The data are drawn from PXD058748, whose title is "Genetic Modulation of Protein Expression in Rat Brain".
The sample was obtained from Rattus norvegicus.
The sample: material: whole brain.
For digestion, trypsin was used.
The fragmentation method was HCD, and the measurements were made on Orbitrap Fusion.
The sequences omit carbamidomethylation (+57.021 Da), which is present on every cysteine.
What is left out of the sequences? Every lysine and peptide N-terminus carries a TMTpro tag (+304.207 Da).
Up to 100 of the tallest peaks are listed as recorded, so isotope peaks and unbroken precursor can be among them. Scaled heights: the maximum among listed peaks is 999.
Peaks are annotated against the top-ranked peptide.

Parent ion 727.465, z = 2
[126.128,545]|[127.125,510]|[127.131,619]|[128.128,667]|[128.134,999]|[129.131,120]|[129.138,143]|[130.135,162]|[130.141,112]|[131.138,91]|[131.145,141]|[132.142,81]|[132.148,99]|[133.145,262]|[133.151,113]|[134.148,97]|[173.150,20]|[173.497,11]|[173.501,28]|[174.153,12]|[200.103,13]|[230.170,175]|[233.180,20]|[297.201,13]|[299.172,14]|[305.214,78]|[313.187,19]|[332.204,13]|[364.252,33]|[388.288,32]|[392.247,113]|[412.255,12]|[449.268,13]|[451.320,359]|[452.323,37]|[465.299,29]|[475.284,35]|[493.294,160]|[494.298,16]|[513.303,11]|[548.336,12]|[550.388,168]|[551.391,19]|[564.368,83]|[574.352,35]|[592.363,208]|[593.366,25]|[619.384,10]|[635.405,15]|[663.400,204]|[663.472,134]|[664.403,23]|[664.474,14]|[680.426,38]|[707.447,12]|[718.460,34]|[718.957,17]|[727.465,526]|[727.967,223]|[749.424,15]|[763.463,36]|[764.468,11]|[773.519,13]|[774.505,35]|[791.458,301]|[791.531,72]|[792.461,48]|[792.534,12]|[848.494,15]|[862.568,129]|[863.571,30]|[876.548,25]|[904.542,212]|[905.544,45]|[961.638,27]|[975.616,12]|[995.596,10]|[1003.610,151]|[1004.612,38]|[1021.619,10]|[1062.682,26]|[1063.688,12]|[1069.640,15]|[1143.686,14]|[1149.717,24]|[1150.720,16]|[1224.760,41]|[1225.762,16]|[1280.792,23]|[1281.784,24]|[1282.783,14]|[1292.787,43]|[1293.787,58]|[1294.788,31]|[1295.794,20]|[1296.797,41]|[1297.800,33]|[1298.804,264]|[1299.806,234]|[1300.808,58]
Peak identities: y1 451.320, y2 550.388, y3 663.472, y4 791.531, y5 862.568, y6 961.638, y7 1062.682, b1 392.247, b2 493.294, b3 592.363, b4 663.400, b5 791.458, b6 904.542, b7 1003.610, y4-H2O 773.519, y4-NH3 774.505, b2-H2O 475.284, b3-H2O 574.352, a1 364.252, a2 465.299, a3 564.368, a4 635.405, a5 763.463, a6 876.548, a7 975.616, precursor-H2O++ 718.460, precursor++ 727.465, internal AQ 200.103, internal VAQ 299.172, internal AQL 313.187, internal VAQL 412.255, tag ion 305.214, reporter 126.128, reporter 127.125, reporter 127.131, reporter 128.128, reporter 128.134, reporter 129.131, reporter 129.138, reporter 130.135, reporter 130.141, reporter 131.138, reporter 131.145, reporter 132.142, reporter 132.148, reporter 133.145, reporter 133.151, reporter 134.148, y1 isotope 452.323, b2 isotope 494.298, y2 isotope 551.391, b3 isotope 593.366, b4 isotope 664.403, y3 isotope 664.474, precursor-H2O++ isotope 718.957, precursor++ isotope 727.967, a5 isotope 764.468, b5 isotope 792.461, y4 isotope 792.534, y5 isotope 863.571, b6 isotope 905.544, b7 isotope 1004.612, y7 isotope 1063.688
Interpretation: STVAQLVK
Confidence: 99%
Lower-ranked matches: none in contention
Modified residues: only the fixed ones
Formula: C53[13C]14H118N12[15N]4O18
Intensity explained: 86%
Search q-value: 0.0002